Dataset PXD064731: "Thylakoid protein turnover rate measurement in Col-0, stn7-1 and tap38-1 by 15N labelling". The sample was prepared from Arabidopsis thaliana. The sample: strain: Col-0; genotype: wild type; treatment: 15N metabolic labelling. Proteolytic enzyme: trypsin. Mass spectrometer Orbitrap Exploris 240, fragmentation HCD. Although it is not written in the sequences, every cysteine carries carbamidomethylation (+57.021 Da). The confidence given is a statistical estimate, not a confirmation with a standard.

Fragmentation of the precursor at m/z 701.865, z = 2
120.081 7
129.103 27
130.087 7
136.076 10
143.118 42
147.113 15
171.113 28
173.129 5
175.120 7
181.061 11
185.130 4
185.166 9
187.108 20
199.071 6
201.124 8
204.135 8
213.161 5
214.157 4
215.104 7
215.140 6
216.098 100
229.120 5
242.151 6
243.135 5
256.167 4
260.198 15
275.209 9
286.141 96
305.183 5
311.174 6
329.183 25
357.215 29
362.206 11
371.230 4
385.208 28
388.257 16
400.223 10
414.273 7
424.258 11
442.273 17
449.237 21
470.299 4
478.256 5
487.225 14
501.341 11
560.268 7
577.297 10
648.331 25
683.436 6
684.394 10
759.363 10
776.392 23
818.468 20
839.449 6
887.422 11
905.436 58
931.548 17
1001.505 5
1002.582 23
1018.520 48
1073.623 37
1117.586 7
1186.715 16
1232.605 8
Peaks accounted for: y1 +K 147.113, y2 +G 204.135, y3 +T 305.183, y4 +G 362.206, y5 +S 449.237, y6 +Q 577.297, y7 +A 648.331, y8 +Q 776.392, y9 +Q(deam) 905.436, y10 +I 1018.520, y11 +V 1117.586, y12 +D 1232.605, b2 +GL 171.113, b3 +D 286.141, b4 +V 385.208, y1-H2O 129.103, y1-NH3 130.087, y2-NH3 187.108, y6-NH3 560.268, y8-NH3 759.363, y9-H2O 887.422, a2 143.118, a4 357.215, VI-CO internal 185.166, LD-CO internal 201.124, VI internal 213.161, DV internal 215.104, IQ(deam)-CO internal 215.140, QS internal 216.098, LD internal 229.120, IQ(deam) internal 243.135
Possible identities:
  GLDVIQ(deam)QAQSGTGK - 99%
Mods: deamidation on Q6
Formula: C58H99N17O23
Observed mass: 1401.715 Da
Order not shown by the fragments: G1-L2